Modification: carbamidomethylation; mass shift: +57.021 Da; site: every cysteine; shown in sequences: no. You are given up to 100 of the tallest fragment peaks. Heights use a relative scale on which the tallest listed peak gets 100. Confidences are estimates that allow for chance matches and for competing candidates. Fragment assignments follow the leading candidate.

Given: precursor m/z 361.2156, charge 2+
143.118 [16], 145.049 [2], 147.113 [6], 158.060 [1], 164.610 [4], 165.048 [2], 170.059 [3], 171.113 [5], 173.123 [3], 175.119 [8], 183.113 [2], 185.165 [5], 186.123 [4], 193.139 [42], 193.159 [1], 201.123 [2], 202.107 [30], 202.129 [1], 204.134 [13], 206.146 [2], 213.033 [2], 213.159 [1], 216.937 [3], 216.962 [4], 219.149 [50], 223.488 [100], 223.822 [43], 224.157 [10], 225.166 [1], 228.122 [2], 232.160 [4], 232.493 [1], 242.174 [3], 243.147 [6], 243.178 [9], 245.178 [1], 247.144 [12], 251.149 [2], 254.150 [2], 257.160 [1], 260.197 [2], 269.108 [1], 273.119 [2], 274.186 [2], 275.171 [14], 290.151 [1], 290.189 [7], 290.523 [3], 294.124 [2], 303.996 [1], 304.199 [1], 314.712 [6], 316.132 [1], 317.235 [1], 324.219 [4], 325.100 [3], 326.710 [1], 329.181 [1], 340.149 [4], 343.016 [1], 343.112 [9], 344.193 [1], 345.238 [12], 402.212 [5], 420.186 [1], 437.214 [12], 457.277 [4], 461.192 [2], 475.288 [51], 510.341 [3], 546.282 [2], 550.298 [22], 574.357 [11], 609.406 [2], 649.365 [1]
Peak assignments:
mz,ion
147.113,y1 +K
204.134,y2 +G
275.171,y3 +A
475.288,y5 +LS
574.357,y6 +V
247.144,b2 +FV
186.123,y2-18
257.160,y3-18
344.193,y4-18
457.277,y5-18
219.149,a2
329.181,internal-LSAG
Assignment: FVLSAGK (firm)
Calculated mass: 720.4170 Da; Mass error: -0.5 ppm; Matched intensity: 28%; Backbone bonds with an ion: 5 of 6; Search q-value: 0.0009; Protein match: Calreticulin (calr, F1Q8W8); Location: 50-56; Measured neutral mass: 720.417 Da

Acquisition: The sample originates from Danio rerio. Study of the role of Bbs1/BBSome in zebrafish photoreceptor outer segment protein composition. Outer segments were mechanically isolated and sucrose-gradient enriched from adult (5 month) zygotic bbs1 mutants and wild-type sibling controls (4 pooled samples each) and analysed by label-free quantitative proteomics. Experimental condition: material: photoreceptor outer segments (retina); genotype: bbs1 knockout; time: adult, 5 months; extract: sucrose gradient enriched outer segments. Peptides were generated by digestion with trypsin. Setup: Q Exactive HF, HCD.